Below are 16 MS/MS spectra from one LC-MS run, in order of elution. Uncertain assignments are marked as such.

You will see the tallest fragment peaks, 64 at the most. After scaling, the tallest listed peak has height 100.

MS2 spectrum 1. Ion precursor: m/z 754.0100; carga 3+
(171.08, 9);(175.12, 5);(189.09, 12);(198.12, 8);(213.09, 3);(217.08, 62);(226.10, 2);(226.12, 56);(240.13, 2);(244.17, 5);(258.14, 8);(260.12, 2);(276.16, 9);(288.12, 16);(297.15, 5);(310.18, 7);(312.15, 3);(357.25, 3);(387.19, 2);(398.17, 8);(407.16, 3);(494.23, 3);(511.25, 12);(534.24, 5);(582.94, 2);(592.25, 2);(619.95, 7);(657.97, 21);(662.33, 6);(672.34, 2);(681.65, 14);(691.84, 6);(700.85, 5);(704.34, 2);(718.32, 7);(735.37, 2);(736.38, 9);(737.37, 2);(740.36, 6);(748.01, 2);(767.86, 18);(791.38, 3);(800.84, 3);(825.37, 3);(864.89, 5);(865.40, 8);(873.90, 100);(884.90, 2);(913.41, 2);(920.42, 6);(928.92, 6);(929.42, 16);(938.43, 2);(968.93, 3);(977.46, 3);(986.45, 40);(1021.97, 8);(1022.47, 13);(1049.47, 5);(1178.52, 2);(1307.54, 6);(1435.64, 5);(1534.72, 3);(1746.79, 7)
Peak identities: 189.09 a2+, 198.12 int PQ-CO, 213.09 int PD, 217.08 b2+, 226.12 int PQ, 258.14 y2-H2O+, 260.12 a3+, 276.16 y2+, 288.12 b3+, 297.15 int APQ, 312.15 int PDV, 387.19 y3-H2O+, 534.24 y4+, 657.97 y16+++, 662.33 y5+, 681.65 y17+++, 718.32 y11++, 748.01 precursor-NH3+++, 767.86 y12++, 791.38 y6+, 825.37 y13++, 864.89 y14-H2O++, 865.40 y14-H2O++ 13C, 873.90 y14++, 920.42 y7+, 928.92 y15-H2O++, 929.42 y15-NH3++, 977.46 y16-H2O++, 986.45 y16++, 1021.97 y17++, 1022.47 y17++ 13C, 1049.47 y8+, 1178.52 y9+, 1307.54 y10+, 1435.64 y11+, 1534.72 y12+, 1746.79 y14+
ID: TDAPQPDVKEEEEEKEEEK via the M+1 peak - very likely, 90%
Theoretical neutral mass: 2258.0074 Da | Backbone bonds with an ion: 14 of 18

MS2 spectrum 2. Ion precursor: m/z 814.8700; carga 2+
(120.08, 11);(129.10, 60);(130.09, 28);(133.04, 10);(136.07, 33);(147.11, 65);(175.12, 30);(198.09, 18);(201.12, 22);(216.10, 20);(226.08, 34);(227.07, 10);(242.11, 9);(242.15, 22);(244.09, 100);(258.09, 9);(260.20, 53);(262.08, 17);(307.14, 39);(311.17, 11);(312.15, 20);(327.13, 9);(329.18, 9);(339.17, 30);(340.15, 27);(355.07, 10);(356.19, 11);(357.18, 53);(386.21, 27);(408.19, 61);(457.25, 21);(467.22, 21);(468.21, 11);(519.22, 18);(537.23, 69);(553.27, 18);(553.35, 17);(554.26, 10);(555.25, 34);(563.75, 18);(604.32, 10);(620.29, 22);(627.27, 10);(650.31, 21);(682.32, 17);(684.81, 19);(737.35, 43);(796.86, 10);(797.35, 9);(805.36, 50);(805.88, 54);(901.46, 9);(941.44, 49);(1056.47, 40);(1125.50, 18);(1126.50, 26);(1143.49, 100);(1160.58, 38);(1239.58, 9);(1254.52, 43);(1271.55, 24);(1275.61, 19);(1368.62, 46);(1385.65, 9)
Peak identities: 120.08 Imm-F, 129.10 y1-H2O+, 130.09 y1-NH3+, 133.04 Imm-C(cam), 147.11 y1+, 201.12 int SI, 216.10 a2+, 226.08 b2-H2O+, 227.07 b2-NH3+, 244.09 b2+, 262.08 int TC(cam), 307.14 y2+, 329.18 a3+, 339.17 b3-H2O+, 340.15 b3-NH3+, 357.18 b3+, 408.19 y3+, 519.22 y4-H2O+, 537.23 y4+, 650.31 y5+, 737.35 y6+, 805.88 precursor-NH3++, 941.44 y8+, 1056.47 y9+, 1125.50 y10-H2O+, 1126.50 y10-H2O+ 13C, 1143.49 y10+
ID: QDIKSDGFSIETC(cam)K via the M+1 peak - very likely, 90%
Theoretical neutral mass: 1626.7559 Da | Backbone bonds with an ion: 11 of 13

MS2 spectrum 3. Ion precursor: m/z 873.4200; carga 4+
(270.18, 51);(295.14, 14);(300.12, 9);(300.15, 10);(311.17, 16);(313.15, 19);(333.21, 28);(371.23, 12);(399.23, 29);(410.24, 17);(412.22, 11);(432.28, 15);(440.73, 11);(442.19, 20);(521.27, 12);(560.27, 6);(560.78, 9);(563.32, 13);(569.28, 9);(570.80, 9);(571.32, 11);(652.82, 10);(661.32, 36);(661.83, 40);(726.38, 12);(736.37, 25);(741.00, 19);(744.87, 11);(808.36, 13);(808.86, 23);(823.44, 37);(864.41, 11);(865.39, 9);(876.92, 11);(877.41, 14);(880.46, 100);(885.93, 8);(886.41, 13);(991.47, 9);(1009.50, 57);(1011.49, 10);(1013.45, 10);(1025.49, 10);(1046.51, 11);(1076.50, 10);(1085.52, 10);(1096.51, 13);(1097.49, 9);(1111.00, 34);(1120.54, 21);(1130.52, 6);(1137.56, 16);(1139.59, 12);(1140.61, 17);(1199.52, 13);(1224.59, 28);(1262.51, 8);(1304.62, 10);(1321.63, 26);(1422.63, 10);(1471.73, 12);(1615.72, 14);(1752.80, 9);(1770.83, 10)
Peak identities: 270.18 b3+, 295.14 int PSQ-H2O, 311.17 int PVN, 313.15 int PSQ, 333.21 y3+, 371.23 a4+, 399.23 b4+, 410.24 int PVNV, 412.22 y7++, 432.28 y4+, 440.73 y8++, 442.19 int PSQE, 560.27 y10-H2O++, 563.32 y5+, 569.28 y10++, 652.82 y12-NH3++, 661.32 y12++, 661.83 y12++ 13C, 726.38 y6+, 823.44 y7+, 880.46 y8+, 1009.50 y9+, 1076.50 b21-H2O++, 1085.52 b21++, 1120.54 b11-NH3+, 1224.59 y11+, 1304.62 y12-NH3+, 1321.63 y12+
ID: GLVEPVNVVDN(deam)GDGTHTVTYTPSQEGPYMVSVK - likely, 70% or GLVEPVN(deam)VVDNGDGTHTVTYTPSQEGPYMVSVK - long shot, 20%

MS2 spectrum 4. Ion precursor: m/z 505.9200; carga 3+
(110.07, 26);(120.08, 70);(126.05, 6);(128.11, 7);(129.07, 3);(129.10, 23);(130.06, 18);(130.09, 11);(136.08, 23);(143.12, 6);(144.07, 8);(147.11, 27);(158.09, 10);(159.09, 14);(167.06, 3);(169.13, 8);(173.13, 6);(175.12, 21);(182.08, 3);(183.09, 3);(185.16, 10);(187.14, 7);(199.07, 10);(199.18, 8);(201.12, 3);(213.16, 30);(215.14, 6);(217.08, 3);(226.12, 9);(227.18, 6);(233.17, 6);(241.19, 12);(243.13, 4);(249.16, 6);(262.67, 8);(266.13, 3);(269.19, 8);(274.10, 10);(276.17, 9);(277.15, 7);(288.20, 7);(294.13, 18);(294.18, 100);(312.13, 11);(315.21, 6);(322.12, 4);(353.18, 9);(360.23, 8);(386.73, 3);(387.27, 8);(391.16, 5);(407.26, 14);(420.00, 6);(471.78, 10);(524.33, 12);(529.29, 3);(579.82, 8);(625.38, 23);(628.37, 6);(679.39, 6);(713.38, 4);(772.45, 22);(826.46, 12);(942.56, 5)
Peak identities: 110.07 Imm-H, 120.08 Imm-F, 144.07 a1+, 158.09 y1-NH3+, 159.09 Imm-W, 175.12 y1+, 262.67 y4++, 274.10 int TDG, 288.20 y2+, 386.73 y6++, 387.27 y3+, 471.78 y8++, 524.33 y4+, 529.29 y9++, 579.82 y10++, 625.38 y5+, 772.45 y6+
ID: (ac)-EWTDGLFTHVLR - very likely, 90%
Theoretical neutral mass: 1514.7518 Da | Error: -9.0 ppm | Backbone bonds with an ion: 9 of 11

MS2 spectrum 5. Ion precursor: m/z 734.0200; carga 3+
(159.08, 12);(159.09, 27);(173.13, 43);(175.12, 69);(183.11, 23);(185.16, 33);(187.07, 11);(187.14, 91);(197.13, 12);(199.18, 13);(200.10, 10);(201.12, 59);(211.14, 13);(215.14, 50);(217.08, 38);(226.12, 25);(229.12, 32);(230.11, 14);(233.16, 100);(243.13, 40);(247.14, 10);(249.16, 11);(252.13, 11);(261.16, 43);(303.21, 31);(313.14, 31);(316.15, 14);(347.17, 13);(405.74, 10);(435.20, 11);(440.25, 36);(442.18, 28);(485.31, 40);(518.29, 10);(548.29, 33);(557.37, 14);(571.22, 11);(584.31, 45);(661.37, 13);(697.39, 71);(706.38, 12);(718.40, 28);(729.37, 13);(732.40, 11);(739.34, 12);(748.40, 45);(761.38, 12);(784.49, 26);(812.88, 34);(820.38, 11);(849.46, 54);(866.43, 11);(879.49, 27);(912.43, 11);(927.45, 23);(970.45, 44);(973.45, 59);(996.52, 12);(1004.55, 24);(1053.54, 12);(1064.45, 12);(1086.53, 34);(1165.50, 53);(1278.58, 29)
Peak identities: 175.12 y1+, 233.16 a2+, 261.16 b2+, 303.21 y2+, 316.15 int SEV, 347.17 int FAQ, 739.34 y13++, 812.88 y14++, 820.38 y7+, 970.45 y17++, 1064.45 y9+, 1165.50 y10+, 1278.58 y11+
ID: FLSEVFAQLTDEATDDDKR - near certain, 99%
Theoretical neutral mass: 2199.0332 Da | Error: +2.3 ppm | Backbone bonds with an ion: 9 of 18

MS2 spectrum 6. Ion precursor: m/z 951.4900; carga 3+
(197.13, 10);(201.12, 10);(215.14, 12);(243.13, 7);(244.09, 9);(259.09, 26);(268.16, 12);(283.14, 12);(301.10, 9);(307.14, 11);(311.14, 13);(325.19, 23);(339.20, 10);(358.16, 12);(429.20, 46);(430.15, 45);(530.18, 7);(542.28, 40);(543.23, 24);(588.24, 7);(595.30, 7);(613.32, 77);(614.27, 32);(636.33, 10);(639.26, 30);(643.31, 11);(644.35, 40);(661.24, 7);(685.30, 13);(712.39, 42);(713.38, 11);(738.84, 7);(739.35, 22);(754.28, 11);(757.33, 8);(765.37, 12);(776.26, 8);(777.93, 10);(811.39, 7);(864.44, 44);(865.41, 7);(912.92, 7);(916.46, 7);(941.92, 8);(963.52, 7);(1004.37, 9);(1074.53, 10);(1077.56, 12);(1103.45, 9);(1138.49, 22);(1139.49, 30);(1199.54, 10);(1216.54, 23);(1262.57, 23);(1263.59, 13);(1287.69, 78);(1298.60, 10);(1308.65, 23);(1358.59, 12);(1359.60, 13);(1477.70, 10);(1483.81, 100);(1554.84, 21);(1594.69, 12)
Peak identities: 197.13 int PV, 215.14 a2+, 243.13 b2+, 244.09 int DQ, 268.16 int VAP, 325.19 int PLN, 358.16 b3+, 429.20 b4+, 542.28 b5+, 595.30 b6-H2O+, 613.32 b6+, 636.33 y6+, 644.35 y12++, 712.39 b7+, 765.37 y7+, 777.93 y15++, 864.44 y8+, 963.52 y9+, 1077.56 y10+, 1199.54 b11+, 1287.69 y12+, 1298.60 b12+, 1483.81 y14+, 1554.84 y15+
ID: (ac)-LSDALAVEDDQVAPVPLNVVETSSSVR - near certain, 99%
Theoretical neutral mass: 2851.4451 Da | Error: +1.1 ppm | Backbone bonds with an ion: 15 of 26

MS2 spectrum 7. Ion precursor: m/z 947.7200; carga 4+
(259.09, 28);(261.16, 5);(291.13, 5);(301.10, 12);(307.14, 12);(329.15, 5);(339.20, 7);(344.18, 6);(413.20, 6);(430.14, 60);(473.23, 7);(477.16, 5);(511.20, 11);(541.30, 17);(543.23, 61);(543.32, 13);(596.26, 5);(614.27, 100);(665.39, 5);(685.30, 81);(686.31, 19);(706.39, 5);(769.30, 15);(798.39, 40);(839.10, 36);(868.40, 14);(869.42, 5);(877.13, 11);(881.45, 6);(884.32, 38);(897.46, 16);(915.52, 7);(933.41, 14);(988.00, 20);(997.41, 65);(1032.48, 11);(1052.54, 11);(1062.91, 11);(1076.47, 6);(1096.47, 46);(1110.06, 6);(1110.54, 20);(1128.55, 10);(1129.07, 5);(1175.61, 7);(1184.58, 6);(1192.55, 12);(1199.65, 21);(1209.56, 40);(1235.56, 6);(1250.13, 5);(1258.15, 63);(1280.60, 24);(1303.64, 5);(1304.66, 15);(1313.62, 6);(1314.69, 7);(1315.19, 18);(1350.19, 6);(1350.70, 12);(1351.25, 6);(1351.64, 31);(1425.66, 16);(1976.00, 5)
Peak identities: 344.18 b3+, 543.32 y9++, 665.39 y5+, 839.10 y22+++, 915.52 y7+, 988.00 y17++, 1110.54 y29+++, 1258.15 y22++, 1314.69 y23++, 1315.19 y23++ 13C, 1350.19 y24++, 1350.70 y24++ 13C
ID: TLENDEEQEALPSLDKPGWYSQGNAVHLYELLK via the M+1 peak - very likely, 85%
Theoretical neutral mass: 3785.8424 Da | Backbone bonds with an ion: 9 of 32

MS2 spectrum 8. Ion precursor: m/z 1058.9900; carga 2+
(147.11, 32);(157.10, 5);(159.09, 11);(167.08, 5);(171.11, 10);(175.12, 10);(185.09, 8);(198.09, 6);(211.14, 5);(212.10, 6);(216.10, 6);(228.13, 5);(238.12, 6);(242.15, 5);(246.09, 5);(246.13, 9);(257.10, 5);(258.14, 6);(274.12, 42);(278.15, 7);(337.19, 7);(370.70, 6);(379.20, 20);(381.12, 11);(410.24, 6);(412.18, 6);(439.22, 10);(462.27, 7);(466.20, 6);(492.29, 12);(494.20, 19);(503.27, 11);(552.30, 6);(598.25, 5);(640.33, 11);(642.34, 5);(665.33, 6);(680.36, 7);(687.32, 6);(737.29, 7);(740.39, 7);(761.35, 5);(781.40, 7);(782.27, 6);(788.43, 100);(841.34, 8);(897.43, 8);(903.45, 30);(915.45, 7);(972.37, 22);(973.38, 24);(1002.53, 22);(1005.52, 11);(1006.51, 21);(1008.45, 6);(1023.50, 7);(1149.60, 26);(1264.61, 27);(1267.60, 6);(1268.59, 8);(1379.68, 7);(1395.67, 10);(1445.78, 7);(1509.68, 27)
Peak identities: 147.11 y1+, 171.11 int GL, 242.15 int QI, 246.13 a2+, 274.12 b2+, 278.15 y2+, 379.20 y3+, 381.12 int C(cam)YG, 410.24 int PAQI, 412.18 int DPAQ, 492.29 y4+, 494.20 b4+, 788.43 y7+, 903.45 y8+, 1002.53 y9+, 1149.60 y10+, 1264.61 y11+, 1395.67 y12+
ID: LC(cam)YGLN(deam)MDFVDPAQITMK - likely, 65% or LC(cam)YGLNMDFVDPAQITMK via the M+1 peak - long shot, 30%

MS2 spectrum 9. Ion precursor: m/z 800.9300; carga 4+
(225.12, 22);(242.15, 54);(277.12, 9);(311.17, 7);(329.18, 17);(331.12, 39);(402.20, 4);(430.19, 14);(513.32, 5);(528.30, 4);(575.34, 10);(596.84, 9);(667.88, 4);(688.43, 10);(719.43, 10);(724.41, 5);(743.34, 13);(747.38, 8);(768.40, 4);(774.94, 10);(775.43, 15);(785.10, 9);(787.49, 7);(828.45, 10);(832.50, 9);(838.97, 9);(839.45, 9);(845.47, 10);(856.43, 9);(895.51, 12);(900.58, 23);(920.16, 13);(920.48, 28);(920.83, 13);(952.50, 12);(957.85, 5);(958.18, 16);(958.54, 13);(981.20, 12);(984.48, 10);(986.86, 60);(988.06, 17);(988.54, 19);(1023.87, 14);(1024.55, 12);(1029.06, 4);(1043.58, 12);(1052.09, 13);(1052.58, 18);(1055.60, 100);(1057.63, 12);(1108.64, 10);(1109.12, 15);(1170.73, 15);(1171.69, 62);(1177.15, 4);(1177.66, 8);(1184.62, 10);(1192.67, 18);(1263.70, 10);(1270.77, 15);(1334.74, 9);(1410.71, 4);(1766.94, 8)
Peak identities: 225.12 b2-NH3+, 242.15 b2+, 277.12 int FE, 311.17 b3-H2O+, 329.18 b3+, 513.32 y4+, 528.30 y9++, 596.84 y10++, 667.88 y12++, 724.41 y13++, 774.94 y14++, 785.10 y21+++, 828.45 y7-NH3+, 838.97 y15++, 845.47 y7+, 895.51 y16++, 920.16 y24+++, 957.85 y25+++, 958.18 y25+++ 13C, 958.54 y8+, 984.48 b8+, 986.86 y26+++, 988.06 y18++, 1043.58 y19-NH3++, 1052.09 y19++, 1055.60 y9+, 1108.64 y20++, 1177.15 y21++, 1177.66 y21++ 13C, 1192.67 y10+, 1263.70 y11+, 1334.74 y12+, 1410.71 b12+
ID: LQSLFEEHLQGQLQTLAAHPIANFPLQR via the M+1 peak - very likely, 85%
Theoretical neutral mass: 3198.6938 Da | Backbone bonds with an ion: 18 of 27

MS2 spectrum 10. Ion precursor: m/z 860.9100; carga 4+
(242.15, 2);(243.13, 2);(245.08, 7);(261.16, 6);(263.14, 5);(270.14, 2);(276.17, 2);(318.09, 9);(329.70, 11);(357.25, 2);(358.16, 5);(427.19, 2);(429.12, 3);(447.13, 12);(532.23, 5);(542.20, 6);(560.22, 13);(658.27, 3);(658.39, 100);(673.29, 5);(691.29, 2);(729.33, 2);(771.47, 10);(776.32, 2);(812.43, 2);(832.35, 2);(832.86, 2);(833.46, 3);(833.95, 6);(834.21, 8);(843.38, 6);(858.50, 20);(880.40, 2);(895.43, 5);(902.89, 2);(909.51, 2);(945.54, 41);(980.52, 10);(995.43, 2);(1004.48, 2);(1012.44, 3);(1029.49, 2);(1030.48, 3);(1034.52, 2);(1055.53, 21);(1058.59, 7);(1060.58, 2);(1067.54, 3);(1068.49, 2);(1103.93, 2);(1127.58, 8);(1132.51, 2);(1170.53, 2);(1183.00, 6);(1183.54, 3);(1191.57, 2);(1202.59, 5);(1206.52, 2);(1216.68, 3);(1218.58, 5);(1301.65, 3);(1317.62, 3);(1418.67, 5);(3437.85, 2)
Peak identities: 243.13 int EL, 245.08 int DE, 270.14 int PTA, 276.17 y2+, 318.09 b3+, 329.70 y6++, 358.16 int DEL, 429.12 b4-H2O+, 447.13 b4+, 532.23 a5+, 542.20 b5-H2O+, 560.22 b5+, 658.39 y6+, 673.29 b6+, 771.47 y7+, 858.50 y8+, 945.54 y9+, 1216.68 y12+
ID: SDDELLDDFFHDQSTATSQAGTLSSIPTALTR via the M+1 peak - very likely, 90%
Theoretical neutral mass: 3438.6063 Da | Backbone bonds with an ion: 10 of 31

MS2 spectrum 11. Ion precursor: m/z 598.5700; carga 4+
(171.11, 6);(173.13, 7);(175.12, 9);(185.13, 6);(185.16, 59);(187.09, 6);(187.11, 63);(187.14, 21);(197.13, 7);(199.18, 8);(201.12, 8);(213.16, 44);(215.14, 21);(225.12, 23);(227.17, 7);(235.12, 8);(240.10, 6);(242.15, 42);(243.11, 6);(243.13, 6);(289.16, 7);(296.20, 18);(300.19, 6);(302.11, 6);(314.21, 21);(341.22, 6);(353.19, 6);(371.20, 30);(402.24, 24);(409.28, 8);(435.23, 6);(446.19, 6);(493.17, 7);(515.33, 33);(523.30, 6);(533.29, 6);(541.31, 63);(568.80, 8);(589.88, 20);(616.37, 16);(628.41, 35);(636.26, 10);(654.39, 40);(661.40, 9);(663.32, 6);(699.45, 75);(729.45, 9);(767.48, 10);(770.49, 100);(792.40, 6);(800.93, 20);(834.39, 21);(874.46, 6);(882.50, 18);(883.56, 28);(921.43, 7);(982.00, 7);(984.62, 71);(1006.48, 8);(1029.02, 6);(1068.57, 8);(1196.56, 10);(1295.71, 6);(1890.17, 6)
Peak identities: 187.11 b2+, 300.19 b3+, 341.22 int VLQ, 371.20 y3+, 523.30 y5-H2O+, 541.31 y5+, 654.39 y6+, 767.48 y7+, 800.93 y14++, 874.46 y15++, 882.50 y8+, 982.00 y17++, 1068.57 y9+, 1295.71 y11+
ID: SVLQNTFPHANIWDILGIHSK via the M+1 peak - very likely, 85%
Theoretical neutral mass: 2389.2543 Da | Backbone bonds with an ion: 12 of 20

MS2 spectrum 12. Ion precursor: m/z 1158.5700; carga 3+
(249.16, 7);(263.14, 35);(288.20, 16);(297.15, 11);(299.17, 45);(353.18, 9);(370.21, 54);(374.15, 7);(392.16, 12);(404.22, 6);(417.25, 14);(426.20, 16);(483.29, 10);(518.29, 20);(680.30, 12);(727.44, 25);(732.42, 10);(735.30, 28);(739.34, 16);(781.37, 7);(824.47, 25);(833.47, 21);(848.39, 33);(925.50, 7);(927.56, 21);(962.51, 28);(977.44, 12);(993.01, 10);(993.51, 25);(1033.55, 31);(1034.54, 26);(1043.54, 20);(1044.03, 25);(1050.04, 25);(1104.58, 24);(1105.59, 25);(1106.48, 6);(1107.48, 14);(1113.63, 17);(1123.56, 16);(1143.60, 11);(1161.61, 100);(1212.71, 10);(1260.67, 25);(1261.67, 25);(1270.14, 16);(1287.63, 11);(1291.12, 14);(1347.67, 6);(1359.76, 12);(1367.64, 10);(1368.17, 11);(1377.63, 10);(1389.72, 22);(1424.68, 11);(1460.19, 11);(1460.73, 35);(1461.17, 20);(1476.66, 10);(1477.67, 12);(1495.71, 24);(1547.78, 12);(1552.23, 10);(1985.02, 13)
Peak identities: 299.17 b3+, 353.18 b4-NH3+, 370.21 b4+, 404.22 y3+, 483.29 b5+, 727.44 y6+, 927.56 y8+, 993.01 y17++, 993.51 y17++ 13C, 1034.54 y18-H2O++, 1043.54 y18++, 1113.63 y10+, 1143.60 y20++, 1212.71 y11+, 1287.63 y22++, 1359.76 y12+, 1367.64 y23++, 1424.68 y24++, 1460.19 y25++, 1495.71 y26++, 1552.23 y27++, 1985.02 y17+
ID: NALAIAANC(cam)C(cam)QSITPDEFHFVADSLPLLTQR via the M+1 peak - very likely, 90%
Theoretical neutral mass: 3471.6915 Da | Backbone bonds with an ion: 16 of 30

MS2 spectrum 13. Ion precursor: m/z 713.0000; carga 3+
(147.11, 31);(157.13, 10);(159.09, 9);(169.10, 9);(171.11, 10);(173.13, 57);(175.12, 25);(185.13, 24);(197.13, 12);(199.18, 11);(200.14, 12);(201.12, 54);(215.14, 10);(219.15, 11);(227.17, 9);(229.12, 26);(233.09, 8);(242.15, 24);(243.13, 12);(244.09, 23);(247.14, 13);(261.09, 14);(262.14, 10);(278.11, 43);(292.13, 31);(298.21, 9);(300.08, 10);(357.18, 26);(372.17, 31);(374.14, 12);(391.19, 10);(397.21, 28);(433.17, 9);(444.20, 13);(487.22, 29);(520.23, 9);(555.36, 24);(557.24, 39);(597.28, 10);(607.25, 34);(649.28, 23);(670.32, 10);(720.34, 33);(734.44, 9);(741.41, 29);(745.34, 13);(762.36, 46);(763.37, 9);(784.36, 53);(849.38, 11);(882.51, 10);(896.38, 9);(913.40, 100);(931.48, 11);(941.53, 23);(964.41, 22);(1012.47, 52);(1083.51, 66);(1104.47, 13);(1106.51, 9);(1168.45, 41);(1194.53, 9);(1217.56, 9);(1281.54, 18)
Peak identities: 147.11 y1+, 261.09 b2-NH3+, 278.11 b2+, 357.18 int NLE, 372.17 int LEE, 391.19 b3+, 397.21 y3+, 557.24 y4+, 597.28 y10-H2O++, 649.28 b5+, 670.32 y5+, 745.34 b6-NH3+, 762.36 b6+, 784.36 y6+, 896.38 y7-NH3+, 913.40 y7+, 1012.47 y8+, 1083.51 y9+, 1106.51 b9-H2O+, 1194.53 y10-NH3+
ID: YNLEELYQAVENLC(cam)SYK via the M+1 peak - likely, 80% or YNLEELYQ(deam)AVENLC(cam)SYK - long shot, 10%

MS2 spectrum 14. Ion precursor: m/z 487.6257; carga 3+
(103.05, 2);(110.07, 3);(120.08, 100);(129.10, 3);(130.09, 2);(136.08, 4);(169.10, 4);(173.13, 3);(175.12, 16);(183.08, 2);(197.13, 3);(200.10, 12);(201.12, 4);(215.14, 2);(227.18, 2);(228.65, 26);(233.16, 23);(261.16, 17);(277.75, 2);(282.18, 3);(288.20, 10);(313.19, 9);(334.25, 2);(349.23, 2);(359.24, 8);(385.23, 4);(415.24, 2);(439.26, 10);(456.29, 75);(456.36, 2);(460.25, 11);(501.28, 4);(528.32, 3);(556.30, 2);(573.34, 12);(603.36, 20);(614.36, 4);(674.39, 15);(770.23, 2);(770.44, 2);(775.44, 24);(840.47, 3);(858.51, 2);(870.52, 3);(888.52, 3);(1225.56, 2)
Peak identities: 120.08 Imm-F, 169.10 int PA, 175.12 y1+, 197.13 int LT-H2O, 200.10 int AQ, 215.14 int LT, 227.18 int IL, 228.65 y4++, 233.16 a2+, 261.16 b2+, 282.18 int PAL, 288.20 y2+, 313.19 int LAQ, 359.24 y3+, 439.26 y4-NH3+, 456.29 y4+, 460.25 b4+, 573.34 b5+, 603.36 y5+, 674.39 y6+, 770.44 b7-NH3+, 775.44 y7+, 858.51 b8+, 870.52 y8-H2O+, 888.52 y8+
ID: FLAQILTAFPALR - near certain, 99%
Theoretical neutral mass: 1459.8551 Da | Error: +0.1 ppm | Backbone bonds with an ion: 10 of 12

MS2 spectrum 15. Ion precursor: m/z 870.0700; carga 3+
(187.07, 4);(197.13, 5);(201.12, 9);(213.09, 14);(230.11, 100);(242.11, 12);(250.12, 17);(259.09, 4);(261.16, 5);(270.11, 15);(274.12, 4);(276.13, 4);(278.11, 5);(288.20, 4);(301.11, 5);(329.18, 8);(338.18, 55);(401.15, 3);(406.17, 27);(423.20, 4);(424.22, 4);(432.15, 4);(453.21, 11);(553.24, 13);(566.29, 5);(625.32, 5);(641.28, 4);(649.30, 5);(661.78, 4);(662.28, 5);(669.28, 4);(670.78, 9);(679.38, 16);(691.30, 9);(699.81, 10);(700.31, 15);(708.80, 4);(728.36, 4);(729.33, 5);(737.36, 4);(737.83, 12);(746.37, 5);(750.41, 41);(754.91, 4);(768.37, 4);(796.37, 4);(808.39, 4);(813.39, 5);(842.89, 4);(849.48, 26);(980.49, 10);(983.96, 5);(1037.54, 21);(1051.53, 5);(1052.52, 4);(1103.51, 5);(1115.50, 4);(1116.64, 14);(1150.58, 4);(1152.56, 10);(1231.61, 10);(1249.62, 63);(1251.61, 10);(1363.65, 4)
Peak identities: 187.07 int GE, 213.09 int PD, 250.12 a2+, 261.16 int FI, 270.11 int PDG, 276.13 int QF, 278.11 b2+, 301.11 int GEN, 338.18 y2+, 401.15 int PDGM, 406.17 b3+, 423.20 int QFF, 453.21 y3+, 553.24 b4+, 566.29 y4+, 625.32 y11++, 679.38 y5+, 700.31 b5+, 750.41 y6+, 796.37 b6-NH3+, 813.39 b6+, 849.48 y7+, 1037.54 y9+, 1152.56 y10+, 1231.61 y11-H2O+, 1249.62 y11+, 1363.65 y12+
ID: NYQFFIGENMNPDGMVALLDYR via the M+1 peak - likely, 65% or NYQFFIGEN(deam)MNPDGMVALLDYR - long shot, 20% or NYQFFIGENMN(deam)PDGMVALLDYR - long shot, 5%

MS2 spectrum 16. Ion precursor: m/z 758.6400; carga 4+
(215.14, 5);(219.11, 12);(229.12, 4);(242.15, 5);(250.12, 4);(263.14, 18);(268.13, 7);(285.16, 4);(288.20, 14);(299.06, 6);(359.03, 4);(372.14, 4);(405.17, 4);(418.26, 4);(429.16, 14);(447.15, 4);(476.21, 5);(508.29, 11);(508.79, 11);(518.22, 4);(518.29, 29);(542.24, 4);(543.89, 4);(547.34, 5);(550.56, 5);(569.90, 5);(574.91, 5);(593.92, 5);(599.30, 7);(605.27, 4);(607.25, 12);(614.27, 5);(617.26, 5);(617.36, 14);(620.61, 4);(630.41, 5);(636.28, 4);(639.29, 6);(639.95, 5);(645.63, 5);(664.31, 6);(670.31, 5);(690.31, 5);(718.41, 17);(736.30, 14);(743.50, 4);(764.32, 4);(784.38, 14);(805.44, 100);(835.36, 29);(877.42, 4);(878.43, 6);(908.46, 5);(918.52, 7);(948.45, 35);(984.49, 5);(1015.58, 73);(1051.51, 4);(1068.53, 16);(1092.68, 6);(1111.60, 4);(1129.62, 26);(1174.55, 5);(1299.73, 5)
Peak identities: 215.14 int TL, 219.11 b2+, 229.12 int EV, 242.15 int AGL, 285.16 int GLN, 288.20 y2+, 405.17 b4+, 447.15 int DAME, 476.21 b5+, 508.29 y9++, 508.79 y9++ 13C, 518.29 y4+, 599.30 int PSTLAE, 607.25 b6+, 617.36 y5+, 718.41 y6+, 736.30 b7+, 805.44 y7+, 835.36 b8+, 918.52 y8+, 948.45 b9+, 1015.58 y9+, 1111.60 y10-H2O+, 1129.62 y10+, 1299.73 y12+
ID: AFADAMEVIPSTLAENAGLNPISTVTELR via the M+1 peak - toss-up, 60% or AFADAMEVIPSTLAEN(deam)AGLNPISTVTELR - long shot, 30%

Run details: This sample is of Homo sapiens origin. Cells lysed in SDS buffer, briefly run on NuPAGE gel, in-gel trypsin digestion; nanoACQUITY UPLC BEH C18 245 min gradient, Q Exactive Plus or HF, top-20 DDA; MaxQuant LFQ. The digestion used trypsin. Fragmentation = HCD.